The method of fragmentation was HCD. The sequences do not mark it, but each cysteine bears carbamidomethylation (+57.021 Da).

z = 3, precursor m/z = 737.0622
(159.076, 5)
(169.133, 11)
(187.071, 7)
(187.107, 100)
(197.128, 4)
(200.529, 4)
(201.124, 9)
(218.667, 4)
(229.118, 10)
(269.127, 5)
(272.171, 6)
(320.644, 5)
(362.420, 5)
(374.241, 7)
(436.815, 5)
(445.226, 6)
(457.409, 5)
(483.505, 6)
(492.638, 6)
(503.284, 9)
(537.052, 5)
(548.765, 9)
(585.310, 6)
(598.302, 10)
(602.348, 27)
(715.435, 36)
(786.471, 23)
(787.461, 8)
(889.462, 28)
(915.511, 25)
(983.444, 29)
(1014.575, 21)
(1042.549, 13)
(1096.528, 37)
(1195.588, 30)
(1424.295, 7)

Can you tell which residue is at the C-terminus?
Lysine, K.

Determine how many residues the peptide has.
Residue count: 21.

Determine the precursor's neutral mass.
2208.165 Da, obtained as 3 × (m/z − 1.00728).

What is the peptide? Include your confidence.
* DAASVVHSTDLVVEAIVENLK, 99%

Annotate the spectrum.
374.241 [y3], 503.284 [y4], 602.348 [y5], 715.435 [y6], 786.471 [y7], 915.511 [y8], 1014.575 [y9], 187.071 [b2], 983.444 [b10], 1096.528 [b11], 548.765 [b11 2+], 1195.588 [b12], 598.302 [b12 2+], 159.076 [a2], 187.107 [internal SV], 201.124 [internal DL-CO], 229.118 [internal DL]